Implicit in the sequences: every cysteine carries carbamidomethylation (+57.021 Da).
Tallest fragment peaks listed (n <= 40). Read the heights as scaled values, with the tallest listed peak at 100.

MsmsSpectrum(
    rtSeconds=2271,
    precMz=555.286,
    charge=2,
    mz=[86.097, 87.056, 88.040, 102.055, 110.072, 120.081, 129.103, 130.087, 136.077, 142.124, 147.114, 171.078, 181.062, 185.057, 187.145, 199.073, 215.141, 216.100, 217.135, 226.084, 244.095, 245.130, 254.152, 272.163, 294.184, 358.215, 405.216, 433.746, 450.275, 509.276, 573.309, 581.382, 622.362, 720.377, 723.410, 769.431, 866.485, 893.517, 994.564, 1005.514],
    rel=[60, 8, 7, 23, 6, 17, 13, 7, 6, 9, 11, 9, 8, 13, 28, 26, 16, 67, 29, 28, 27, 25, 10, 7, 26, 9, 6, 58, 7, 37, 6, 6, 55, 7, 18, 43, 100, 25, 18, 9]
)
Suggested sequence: NEPFLSQFK
ID confidence: high
Alternatives: none
Formula: C52H76N12O15
Backbone bonds with an ion: 6 of 8
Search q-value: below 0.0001
Explained peaks:
147.114 y1
294.184 y2
509.276 y4
622.362 y5
769.431 y6
866.485 y7
433.746 y7++
244.095 b2
129.103 y1-H2O
130.087 y1-NH3
405.216 y3-NH3
226.084 b2-H2O
87.056 a1
216.100 a2
217.135 int PF-CO
245.130 int PF
358.215 int PFL
573.309 int PFLSQ
720.377 int PFLSQF
86.097 imm. L/I
102.055 imm. E
120.081 imm. F
Probably mixed in: ITGLTTAGVFK, charge 2, m/z 554.32; its peaks: b2 215.141, b3 272.163, y4 450.275, y7 723.410, y9 893.517, y10 994.564

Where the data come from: Species: Prevotella intermedia ATCC 25611 = DSM 20706. The sample: strain: ATCC 25611; medium: brain-heart infusion and tryptic soy broth with hemin, vitamin K and cysteine; time: 24 h growth. Proteins were digested with trypsin. Instrument: Orbitrap Fusion Lumos.